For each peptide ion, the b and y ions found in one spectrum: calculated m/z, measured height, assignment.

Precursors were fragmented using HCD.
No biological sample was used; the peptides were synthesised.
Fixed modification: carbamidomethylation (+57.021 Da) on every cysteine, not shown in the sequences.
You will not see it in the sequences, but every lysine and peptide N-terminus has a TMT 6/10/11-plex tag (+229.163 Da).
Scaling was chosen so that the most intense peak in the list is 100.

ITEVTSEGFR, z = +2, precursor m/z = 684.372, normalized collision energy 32
175.1190 40.0 [y_1]
322.1874 2.0 [y_2]
343.2543 76.0 [b_1]
379.2088 64.0 [y_3]
444.3019 15.0 [b_2]
508.2514 4.0 [y_4]
573.3445 37.0 [b_3]
595.2834 7.0 [y_5]
672.4130 30.0 [b_4]
696.3311 14.0 [y_6]
773.4606 26.0 [b_5]
795.3995 27.0 [y_7]
860.4927 16.0 [b_6]
924.4421 16.0 [y_8]
989.5353 37.0 [b_7]
1025.4899 100.0 [y_9]
1046.5568 32.0 [b_8]
1193.6251 20.0 [b_9]

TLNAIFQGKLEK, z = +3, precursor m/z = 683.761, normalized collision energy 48
331.2179 90.0 [b_1]
376.2757 55.0 [y_1]
444.3019 39.0 [b_2]
488.3338 2.0 [y_4^2]
505.3183 27.0 [y_2]
516.8445 5.0 [y_5^2]
558.3448 100.0 [b_3]
580.8738 4.0 [y_6^2]
618.4024 25.0 [y_3]
629.3820 79.0 [b_4]
654.4080 5.0 [y_7^2]
716.4398 4.0 [b_9^2]
742.4661 30.0 [b_5]
746.4686 1.0 [y_9^2]
803.4901 10.0 [y_10^2]
889.5345 12.0 [b_6]
1017.5930 5.0 [b_7]
1032.6818 6.0 [y_5]
1074.6145 3.0 [b_8]
1160.7404 2.0 [y_6]
1307.8087 4.0 [y_7]

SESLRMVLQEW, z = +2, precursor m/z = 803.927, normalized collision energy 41
205.0972 82.8 [y_1]
317.2022 44.8 [b_1]
401.7346 100.0 [b_5^2]
446.2448 79.3 [b_2]
467.2549 20.7 [b_6^2]
516.7891 31.0 [b_7^2]
533.2769 89.6 [b_3]
573.3311 51.7 [b_8^2]
637.3604 51.7 [b_9^2]
646.3609 75.9 [b_4]
701.8817 48.3 [b_10^2]
802.4620 20.7 [b_5]
1032.5709 34.5 [b_7]
1145.6550 31.0 [b_8]
1161.6085 55.2 [y_9]
1273.7136 17.2 [b_9]
1290.6511 34.5 [y_10]

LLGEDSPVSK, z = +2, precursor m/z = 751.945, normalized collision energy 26
343.2543 59.0 [b_1]
376.2757 18.0 [y_1]
456.3383 44.0 [b_2]
463.3078 28.0 [y_2]
513.3598 11.0 [b_3]
562.3762 2.0 [y_3]
580.8217 2.0 [y_9^2]
642.4024 21.0 [b_4]
659.4290 39.0 [y_4]
746.4610 100.0 [y_5]
757.4293 99.0 [b_5]
844.4614 26.0 [b_6]
861.4879 19.0 [y_6]
941.5141 1.0 [b_7]
990.5305 7.0 [y_7]
1040.5825 10.0 [b_8]
1047.5520 35.0 [y_8]
1127.6146 6.0 [b_9]
1160.6360 34.0 [y_9]

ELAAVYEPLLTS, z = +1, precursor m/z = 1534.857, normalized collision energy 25
359.2128 3.0 [b_1]
472.2969 4.0 [b_2]
530.3184 7.0 [y_5]
543.3340 8.0 [b_3]
614.3711 18.0 [b_4]
659.3610 2.0 [y_6]
713.4395 47.0 [b_5]
876.5028 29.0 [b_6]
1005.5454 100.0 [b_7]
1102.5981 3.0 [b_8]
1215.6823 13.0 [b_9]
1328.7664 18.0 [b_10]
1429.8140 9.0 [b_11]